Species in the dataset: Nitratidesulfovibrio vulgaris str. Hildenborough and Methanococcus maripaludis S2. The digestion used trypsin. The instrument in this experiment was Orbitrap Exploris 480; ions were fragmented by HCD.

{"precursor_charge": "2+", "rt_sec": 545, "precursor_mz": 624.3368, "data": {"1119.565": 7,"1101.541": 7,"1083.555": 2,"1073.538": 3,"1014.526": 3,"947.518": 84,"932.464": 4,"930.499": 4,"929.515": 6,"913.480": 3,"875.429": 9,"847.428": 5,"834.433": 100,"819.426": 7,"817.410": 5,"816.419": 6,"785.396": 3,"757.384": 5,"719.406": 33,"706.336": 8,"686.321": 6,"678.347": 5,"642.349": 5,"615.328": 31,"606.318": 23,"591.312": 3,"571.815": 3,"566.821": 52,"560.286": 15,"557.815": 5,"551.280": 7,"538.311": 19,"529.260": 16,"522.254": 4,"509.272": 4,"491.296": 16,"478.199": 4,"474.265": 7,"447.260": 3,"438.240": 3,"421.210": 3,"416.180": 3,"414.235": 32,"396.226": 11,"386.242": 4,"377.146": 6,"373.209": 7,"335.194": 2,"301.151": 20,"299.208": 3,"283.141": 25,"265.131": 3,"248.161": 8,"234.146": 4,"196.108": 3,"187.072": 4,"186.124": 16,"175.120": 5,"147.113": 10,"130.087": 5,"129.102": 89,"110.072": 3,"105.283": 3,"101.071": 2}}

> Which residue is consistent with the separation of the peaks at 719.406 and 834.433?
Gap 115.027: aspartate (D), residue mass 115.027.

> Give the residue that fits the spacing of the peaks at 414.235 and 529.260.
A difference of 115.025 is observed; it matches aspartate (D), residue mass 115.027.

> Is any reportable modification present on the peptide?
The answer is no.

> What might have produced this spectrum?
DGKIDIDRTSK
Match confidence: 99%
Other candidates: none close

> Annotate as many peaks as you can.
y1: 147.113
y2: 234.146
y3: 335.194
y4: 491.296
y5: 606.318
y6: 719.406
y7: 834.433
y8: 947.518
y8++: 474.265
y9++: 538.311
y10++: 566.821
b3: 301.151
b4: 414.235
b5: 529.260
b5++: 265.131
b6: 642.349
b7: 757.384
b8: 913.480
b9: 1014.526
b10: 1101.541
b10++: 551.280
y1-H2O: 129.102
y1-NH3: 130.087
y7-H2O: 816.419
y7-NH3: 817.410
y8-H2O: 929.515
y8-NH3: 930.499
y10-H2O++: 557.815
b3-H2O: 283.141
b4-H2O: 396.226
b10-H2O: 1083.555
a4: 386.242
precursor-H2O++: 615.328
int(GK): 186.124
int(GKI): 299.208